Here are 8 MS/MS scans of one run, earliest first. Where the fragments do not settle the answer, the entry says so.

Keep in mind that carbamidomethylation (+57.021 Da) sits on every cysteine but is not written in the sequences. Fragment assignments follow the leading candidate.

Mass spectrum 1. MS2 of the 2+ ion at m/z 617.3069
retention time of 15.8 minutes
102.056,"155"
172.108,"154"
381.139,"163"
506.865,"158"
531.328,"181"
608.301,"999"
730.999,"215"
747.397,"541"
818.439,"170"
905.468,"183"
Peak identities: imm E 102.06, a_2 172.11, y_4 531.33, parent-H2O(2+) 608.30, y_6 747.40, y_7 818.44, y_8 905.47
Proposed sequence: QAESASEAAK(+114.04)K (confidence 0.60) / QAESASEAAKK(+114.04) (confidence 0.30)
Protein match: B-cell receptor-associated protein 31 (Bcap31, Q61335); Protein's organism: Mus musculus

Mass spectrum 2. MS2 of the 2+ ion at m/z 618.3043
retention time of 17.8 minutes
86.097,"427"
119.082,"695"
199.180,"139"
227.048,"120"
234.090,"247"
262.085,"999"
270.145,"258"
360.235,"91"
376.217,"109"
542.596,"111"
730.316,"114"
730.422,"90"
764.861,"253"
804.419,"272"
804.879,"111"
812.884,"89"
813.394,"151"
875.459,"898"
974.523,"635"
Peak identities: a_2 234.09, b_2 262.09, y_3 376.22, y_6 804.42, y_7 875.46, y_8 974.52
Proposed sequence: TCVADAK(+114.04)TQK (confidence 0.85)
Mods: a diglycine remnant of ubiquitin on K7; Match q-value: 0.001; Protein match: Rho GTPase-activating protein 45 (Arhgap45, Q3TBD2); Protein's organism: Mus musculus; Residues whose order the peaks leave open: T1-C2, D5-K7, T8-K10

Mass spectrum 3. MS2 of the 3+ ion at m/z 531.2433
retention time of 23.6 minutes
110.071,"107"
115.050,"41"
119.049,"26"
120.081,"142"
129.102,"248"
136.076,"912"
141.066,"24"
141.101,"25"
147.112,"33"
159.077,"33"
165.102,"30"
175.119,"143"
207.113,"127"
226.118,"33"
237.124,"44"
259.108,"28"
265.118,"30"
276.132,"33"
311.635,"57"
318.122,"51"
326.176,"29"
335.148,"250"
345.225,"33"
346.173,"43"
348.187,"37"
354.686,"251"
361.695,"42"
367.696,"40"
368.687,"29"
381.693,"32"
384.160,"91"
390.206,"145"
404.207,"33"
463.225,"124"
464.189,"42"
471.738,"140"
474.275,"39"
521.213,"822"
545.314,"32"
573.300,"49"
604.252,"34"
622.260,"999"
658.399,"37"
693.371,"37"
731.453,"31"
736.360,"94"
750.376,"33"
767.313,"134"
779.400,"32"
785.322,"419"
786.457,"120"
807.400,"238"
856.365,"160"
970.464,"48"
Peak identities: imm Y 136.08, int. TG-H2O 141.07, int. TG 159.08, y_1 175.12, b_2-H2O 226.12, int. YT-CO 237.12, int. YT 265.12, y_5(2+) 311.64, y_2-NH3 318.12, y_2 335.15, b_5(2+) 368.69, y_6-H2O(2+) 384.16, b_6(2+) 404.21, y_3 464.19, y_4 521.21, b_4 573.30, y_5-H2O 604.25, y_5 622.26, b_5 736.36, y_6-H2O 767.31, a_6 779.40, y_6 785.32, b_6 807.40, y_7 856.37, b_7 970.46
Proposed sequence: KDSK(+114.04)YAYTGECR (confidence 0.98)
Mods: a diglycine remnant of ubiquitin on K4; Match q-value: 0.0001; Protein match: DNA-directed RNA polymerase II subunit RPB2 (Polr2b, Q8CFI7); Protein's organism: Mus musculus; Residues whose order the peaks leave open: K1-K4

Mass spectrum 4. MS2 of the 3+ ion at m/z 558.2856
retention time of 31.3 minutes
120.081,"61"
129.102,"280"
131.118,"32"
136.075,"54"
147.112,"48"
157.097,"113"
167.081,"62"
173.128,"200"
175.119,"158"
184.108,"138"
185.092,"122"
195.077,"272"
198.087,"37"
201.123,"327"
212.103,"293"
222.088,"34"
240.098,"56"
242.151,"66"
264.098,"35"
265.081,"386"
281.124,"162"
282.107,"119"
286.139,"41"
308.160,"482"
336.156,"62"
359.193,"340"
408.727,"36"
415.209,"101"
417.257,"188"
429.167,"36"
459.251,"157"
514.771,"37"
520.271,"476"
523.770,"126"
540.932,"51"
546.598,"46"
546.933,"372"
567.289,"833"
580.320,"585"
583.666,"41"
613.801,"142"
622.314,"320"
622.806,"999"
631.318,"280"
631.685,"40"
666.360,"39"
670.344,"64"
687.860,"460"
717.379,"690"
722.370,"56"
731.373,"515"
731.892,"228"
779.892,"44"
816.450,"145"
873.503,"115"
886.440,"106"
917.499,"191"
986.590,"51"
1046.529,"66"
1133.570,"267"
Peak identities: imm Y 136.08, int. PS-CO 157.10, int. PS-H2O 167.08, int. SL-CO 173.13, y_1 175.12, a_2 184.11, int. PS 185.09, b_2-NH3 195.08, int. SL 201.12, b_2 212.10, int. LQ 242.15, b_3-H2O 281.12, b_3-NH3 282.11, y_4(2+) 359.19, y_5(2+) 408.73, y_2 417.26, y_6(2+) 459.25, y_7-H2O(2+) 514.77, y_12(3+) 520.27, y_7(2+) 523.77, y_8(2+) 567.29, y_3 580.32, y_9-H2O(2+) 622.31, y_9-NH3(2+) 622.81, y_9(2+) 631.32, y_10(2+) 687.86, y_4 717.38, y_11-H2O(2+) 722.37, y_11(2+) 731.37, y_5 816.45, y_6 917.50, y_7 1046.53, y_8 1133.57
Proposed sequence: NPSLQSETVHYK(+114.04)R (confidence 0.99)
Mods: a diglycine remnant of ubiquitin on K12; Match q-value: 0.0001; Protein match: E3 ubiquitin-protein ligase MGRN1 (Mgrn1, Q9D074); Protein's organism: Mus musculus; Residues whose order the peaks leave open: none

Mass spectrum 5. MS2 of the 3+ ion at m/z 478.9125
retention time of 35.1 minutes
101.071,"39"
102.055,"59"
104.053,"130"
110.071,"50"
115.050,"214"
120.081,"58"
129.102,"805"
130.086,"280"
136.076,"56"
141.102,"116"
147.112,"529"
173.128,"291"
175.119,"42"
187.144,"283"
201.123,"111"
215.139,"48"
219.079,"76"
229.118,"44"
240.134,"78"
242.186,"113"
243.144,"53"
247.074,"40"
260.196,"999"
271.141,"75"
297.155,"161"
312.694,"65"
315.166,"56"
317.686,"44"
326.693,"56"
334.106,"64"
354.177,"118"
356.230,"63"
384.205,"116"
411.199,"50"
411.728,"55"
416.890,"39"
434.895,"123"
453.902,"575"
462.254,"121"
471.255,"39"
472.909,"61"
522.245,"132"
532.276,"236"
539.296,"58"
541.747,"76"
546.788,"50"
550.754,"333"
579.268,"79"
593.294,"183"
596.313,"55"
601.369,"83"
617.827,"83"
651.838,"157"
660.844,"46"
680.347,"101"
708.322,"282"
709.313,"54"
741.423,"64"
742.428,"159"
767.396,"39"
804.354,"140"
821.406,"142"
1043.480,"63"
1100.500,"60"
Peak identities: a_1 102.06, imm M 104.05, int. GG 115.05, y_1-H2O 129.10, y_1-NH3 130.09, y_1 147.11, int. LD-CO 201.12, int. MS 219.08, int. LD 229.12, b_2-H2O 240.13, y_2-H2O 242.19, int. KGG 243.14, int. DM 247.07, y_2 260.20, y_5(2+) 297.16, b_3 315.17, int. DMS 334.11, b_4-H2O 354.18, int. K(+114.04)L 356.23, y_4 462.25, int. K(+114.04)LD 471.26, parent-H2O(3+) 472.91, b_9-NH3(2+) 522.25, y_8(2+) 532.28, b_10-H2O(2+) 579.27, y_5 593.29, b_5-H2O 596.31, y_6 708.32, y_7 821.41, b_9-NH3 1043.48
Proposed sequence: EKGGK(+114.04)LDMSDLK (confidence 0.90) / EK(+114.04)GGKLDMSDLK (confidence 0.10)
Mods: a diglycine remnant of ubiquitin on K5; Residues whose order the peaks leave open: E1-G3, S9-D10

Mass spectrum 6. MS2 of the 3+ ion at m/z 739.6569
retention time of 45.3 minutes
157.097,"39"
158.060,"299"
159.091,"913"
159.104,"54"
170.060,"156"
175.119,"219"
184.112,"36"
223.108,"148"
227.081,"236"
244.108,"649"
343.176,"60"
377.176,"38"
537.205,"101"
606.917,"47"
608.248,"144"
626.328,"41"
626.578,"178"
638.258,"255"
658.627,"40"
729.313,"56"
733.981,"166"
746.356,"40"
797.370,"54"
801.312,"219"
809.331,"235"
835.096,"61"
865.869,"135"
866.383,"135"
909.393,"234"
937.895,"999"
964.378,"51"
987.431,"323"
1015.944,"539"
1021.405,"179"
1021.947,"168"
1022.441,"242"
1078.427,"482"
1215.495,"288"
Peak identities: int. GV 157.10, imm W 159.09, y_1 175.12, b_2 244.11, b_3 343.18, y_3 377.18, y_4 537.21, y_10(2+) 608.25, y_5 638.26, y_16(3+) 658.63, y_11(2+) 729.31, parent-NH3(3+) 733.98, y_6 801.31, y_12(2+) 809.33, y_13(2+) 865.87, y_14(2+) 909.39, y_15(2+) 937.90, y_7 964.38, y_16(2+) 987.43, y_17(2+) 1015.94, y_8 1021.41, b_17(2+) 1021.95, b_17(2+) M+1 1022.44, y_9 1078.43, y_10 1215.50
Proposed sequence: WGVGSICK(+114.04)HGGYYTCSDR (confidence 0.99)
Mods: a diglycine remnant of ubiquitin on K8; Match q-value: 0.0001; Protein match: Plasma alpha-L-fucosidase (Fuca2, Q99KR8); Protein's organism: Mus musculus; Residues whose order the peaks leave open: S16-D17

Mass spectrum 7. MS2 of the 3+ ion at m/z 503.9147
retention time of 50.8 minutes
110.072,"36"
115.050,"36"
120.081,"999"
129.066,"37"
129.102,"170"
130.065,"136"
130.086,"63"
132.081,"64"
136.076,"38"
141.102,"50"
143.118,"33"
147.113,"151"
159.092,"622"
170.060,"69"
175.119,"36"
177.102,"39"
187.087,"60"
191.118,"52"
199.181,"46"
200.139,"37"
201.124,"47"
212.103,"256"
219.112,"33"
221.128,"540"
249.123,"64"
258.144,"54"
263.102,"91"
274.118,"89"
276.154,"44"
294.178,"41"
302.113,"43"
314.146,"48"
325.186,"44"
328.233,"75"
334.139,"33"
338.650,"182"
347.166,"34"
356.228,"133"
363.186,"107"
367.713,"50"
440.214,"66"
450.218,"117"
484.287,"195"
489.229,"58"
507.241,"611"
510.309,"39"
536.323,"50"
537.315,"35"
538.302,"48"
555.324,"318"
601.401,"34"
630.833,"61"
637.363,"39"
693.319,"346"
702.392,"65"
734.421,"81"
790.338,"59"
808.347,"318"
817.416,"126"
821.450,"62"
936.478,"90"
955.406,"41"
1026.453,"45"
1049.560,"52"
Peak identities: imm F 120.08, y_1-H2O 129.10, y_1-NH3 130.09, y_1 147.11, imm W 159.09, int. AF-CO 191.12, int. AF 219.11, y_2-H2O 258.14, int. FD 263.10, int. DW-CO 274.12, y_2 276.15, int. DW 302.11, a_2 328.23, int. AFD 334.14, y_6-NH3(2+) 338.65, y_6(2+) 347.17, b_2 356.23, y_3 363.19, y_4 450.22, b_3 484.29, y_5-H2O 489.23, y_5 507.24, b_4-H2O 537.32, b_4-NH3 538.30, b_4 555.32, y_6 693.32, b_5 702.39, y_7-H2O 790.34, y_7 808.35, b_6 817.42, y_8 955.41, y_9 1026.45
Proposed sequence: K(+114.04)LQAFDWGSSEK (confidence 0.99)
Mods: a diglycine remnant of ubiquitin on K1; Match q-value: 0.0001; Protein match: Lysosomal acid lipase/cholesteryl ester hydrolase (Lipa, Q9Z0M5); Protein's organism: Mus musculus; Residues whose order the peaks leave open: K1-L2

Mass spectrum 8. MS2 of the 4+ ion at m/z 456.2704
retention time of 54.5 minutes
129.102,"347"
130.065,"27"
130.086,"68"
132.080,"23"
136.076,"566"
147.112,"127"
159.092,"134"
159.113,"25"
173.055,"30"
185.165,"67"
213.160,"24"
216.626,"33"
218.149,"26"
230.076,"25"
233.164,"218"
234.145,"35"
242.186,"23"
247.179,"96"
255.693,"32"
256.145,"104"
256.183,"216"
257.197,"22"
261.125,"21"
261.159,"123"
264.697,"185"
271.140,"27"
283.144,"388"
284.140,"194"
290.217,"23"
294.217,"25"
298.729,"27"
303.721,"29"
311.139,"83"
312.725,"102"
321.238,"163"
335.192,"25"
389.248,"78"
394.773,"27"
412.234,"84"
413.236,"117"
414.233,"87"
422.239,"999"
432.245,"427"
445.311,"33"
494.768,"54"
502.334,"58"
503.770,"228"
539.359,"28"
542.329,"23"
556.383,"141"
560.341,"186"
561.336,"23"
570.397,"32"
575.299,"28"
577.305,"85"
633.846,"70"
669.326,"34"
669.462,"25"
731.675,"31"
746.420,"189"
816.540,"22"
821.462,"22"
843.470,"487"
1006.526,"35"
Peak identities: b_2(2+) 129.10, y_1-NH3 130.09, imm Y 136.08, y_1 147.11, int. VL-CO 185.17, int. VL 213.16, y_4(2+) 216.63, int. LF-CO 233.16, y_2 234.15, int. KL 242.19, int. PW-CO 256.15, b_2 257.20, int. YP 261.13, int. LF 261.16, int. FY-CO 283.14, int. PW 284.14, int. FY 311.14, y_3 335.19, int. PWK 412.23, y_7-H2O(2+) 413.24, y_4-H2O 414.23, y_7(2+) 422.24, y_4 432.25, y_8-H2O(2+) 494.77, y_8(2+) 503.77, b_5-NH3 539.36, y_5-H2O 542.33, b_5 556.38, y_5 560.34, int. YPWK 575.30, y_9(2+) 577.31, y_10(2+) 633.85, b_6 669.46, y_6 746.42, b_7 816.54, y_7 843.47, y_8 1006.53
Proposed sequence: KKLSVLFYPWKPTSK (confidence 0.99)
Mods: none; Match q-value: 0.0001; Protein match: Beta-mannosidase (Manba, Q8K2I4); Protein's organism: Mus musculus; Residues whose order the peaks leave open: L3-V5

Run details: The sample originates from Mus musculus. The study profiles protein ubiquitination in mouse macrophages polarized by different stimuli. Macrophages treated with PBS (control), LPS (pro-inflammatory) or IL-4 (alternative stimulation) were subjected to ubiquitin-remnant (K-ε-GG) peptide enrichment and label-free LC-MS/MS, one run per condition. Experimental condition: material: macrophages; treatment: vehicle (PBS); extract: K-ε-GG ubiquitin remnant peptide enrichment. Enzymatic digestion was performed using trypsin. The spectra come from Q Exactive, and fragmentation was by HCD.